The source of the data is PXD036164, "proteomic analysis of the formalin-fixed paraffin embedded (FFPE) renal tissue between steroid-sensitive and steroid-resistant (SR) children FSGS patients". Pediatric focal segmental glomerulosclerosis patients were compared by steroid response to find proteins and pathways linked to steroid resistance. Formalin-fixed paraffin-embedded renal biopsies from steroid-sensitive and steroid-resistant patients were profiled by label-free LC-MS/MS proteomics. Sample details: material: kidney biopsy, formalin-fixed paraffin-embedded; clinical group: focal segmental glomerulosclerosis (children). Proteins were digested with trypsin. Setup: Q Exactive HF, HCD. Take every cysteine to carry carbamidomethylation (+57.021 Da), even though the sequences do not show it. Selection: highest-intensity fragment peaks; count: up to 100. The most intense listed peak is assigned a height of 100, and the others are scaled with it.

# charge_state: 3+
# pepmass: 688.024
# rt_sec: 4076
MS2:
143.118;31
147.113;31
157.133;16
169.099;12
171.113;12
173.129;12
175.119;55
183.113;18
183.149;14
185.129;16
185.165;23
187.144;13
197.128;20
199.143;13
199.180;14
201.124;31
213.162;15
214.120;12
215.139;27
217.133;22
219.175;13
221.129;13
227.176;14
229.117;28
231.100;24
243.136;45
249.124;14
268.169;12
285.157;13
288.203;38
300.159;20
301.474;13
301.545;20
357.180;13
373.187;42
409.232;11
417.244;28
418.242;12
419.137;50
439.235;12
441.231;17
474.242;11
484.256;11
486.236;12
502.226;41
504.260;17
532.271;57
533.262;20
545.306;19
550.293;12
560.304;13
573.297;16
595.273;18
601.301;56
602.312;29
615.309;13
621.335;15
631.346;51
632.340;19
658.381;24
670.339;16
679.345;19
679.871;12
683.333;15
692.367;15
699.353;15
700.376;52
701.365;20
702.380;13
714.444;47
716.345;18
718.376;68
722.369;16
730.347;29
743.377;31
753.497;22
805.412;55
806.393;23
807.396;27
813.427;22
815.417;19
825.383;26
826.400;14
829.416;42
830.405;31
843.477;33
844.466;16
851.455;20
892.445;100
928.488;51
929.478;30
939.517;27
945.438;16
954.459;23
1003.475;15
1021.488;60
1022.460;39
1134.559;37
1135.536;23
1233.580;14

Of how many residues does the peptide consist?
A total of 18 residues.

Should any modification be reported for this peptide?
No, nothing to report.

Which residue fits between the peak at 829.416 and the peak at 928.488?
Observed 99.072, residue mass 99.068, matched to valine (V).

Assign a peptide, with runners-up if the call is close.
LDPFQEVVLESSSVDELR
How sure: firm, 99%
Close rivals: none in contention

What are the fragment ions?
y8 892.45, y6 718.38, y9 1021.49, y4 532.27, b5 601.30, y1 175.12, y7 805.41, y5 631.35, b8 928.49, b7 829.42, internal-PFQ 373.19, y2 288.20, y10 1134.56, a2 201.12, b6 730.35, b2 229.12, y3 417.24, y13-H2O^2+ 722.37, y9-H2O 1003.48, internal-QEV 357.18

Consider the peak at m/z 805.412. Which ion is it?
What appears at m/z 805.412 is y7, namely the last 7 residues (SSVDELR), charge 1+.

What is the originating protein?
Ubiquitin carboxyl-terminal hydrolase 47 (USP47, Q96K76), residues 1239 to 1256.

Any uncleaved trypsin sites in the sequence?
No.